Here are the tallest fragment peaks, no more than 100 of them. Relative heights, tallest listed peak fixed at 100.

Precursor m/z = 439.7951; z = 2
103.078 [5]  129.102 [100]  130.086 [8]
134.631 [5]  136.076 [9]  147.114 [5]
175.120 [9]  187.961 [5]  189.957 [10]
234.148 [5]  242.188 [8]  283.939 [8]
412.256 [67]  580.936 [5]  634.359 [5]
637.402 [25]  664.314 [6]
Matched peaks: {"y1": 147.114, "y4": 412.256, "y6": 637.402, "b2": 242.188, "y1-18": 129.102, "y1-17": 130.086}
Proposed sequence: KLPKPPAK (90%)
Formula: C42H75N11O9 | Calculated monoisotopic mass: 877.5749 Da | Error: +0.8 ppm | Share of listed intensity explained: 75% | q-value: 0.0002 | Precursor neutral mass: 877.576 Da | Order not shown by the fragments: K1-L2, P3-K4, P5-A7

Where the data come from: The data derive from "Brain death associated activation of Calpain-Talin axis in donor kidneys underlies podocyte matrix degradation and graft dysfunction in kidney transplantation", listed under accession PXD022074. The sample material stems from Homo sapiens. Sample details: run type: fraction series; material: kidney cortex biopsy, pooled; fraction: gel slice 14. Proteolytic enzyme: trypsin. The mass spectrometer was Q Exactive HF.